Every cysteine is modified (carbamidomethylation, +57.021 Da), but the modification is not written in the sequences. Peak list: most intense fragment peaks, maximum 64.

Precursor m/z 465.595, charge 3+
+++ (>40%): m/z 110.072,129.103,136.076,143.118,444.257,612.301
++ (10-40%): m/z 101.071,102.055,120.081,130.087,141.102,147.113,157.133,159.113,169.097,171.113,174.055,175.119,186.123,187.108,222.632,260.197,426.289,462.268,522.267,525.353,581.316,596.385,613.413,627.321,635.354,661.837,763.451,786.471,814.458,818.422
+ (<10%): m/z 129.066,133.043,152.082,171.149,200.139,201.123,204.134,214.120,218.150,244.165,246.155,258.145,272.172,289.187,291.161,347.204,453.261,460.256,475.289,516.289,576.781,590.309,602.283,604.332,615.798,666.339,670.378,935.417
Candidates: {"RVGIVAW(diox)HPTAR": "probable"}
Mods: dioxidation on W7; Theoretical neutral mass: 1393.7579 Da; Bond coverage: 7 of 11; Residues whose order the peaks leave open: R1-V5
Peaks accounted for: imm(H) 110.072, y4 444.257, y1 175.119, b2-17^2+ 120.081, b7 814.458, b5 525.353, y5 581.316, b6 596.385, y4^2+ 222.632, y4-17^2+ 214.120, y5^2+ 291.161, y3 347.204, y2 246.155

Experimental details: Species listed for the study: Homo sapiens and Mus musculus. Sample details: strain: hiPSC-derived induced neurons; material: induced neurons; time: 3 weeks; extract: postsynaptic density fraction. The digesting enzyme was trypsin. Instrument used: Q Exactive. Fragmentation used: HCD.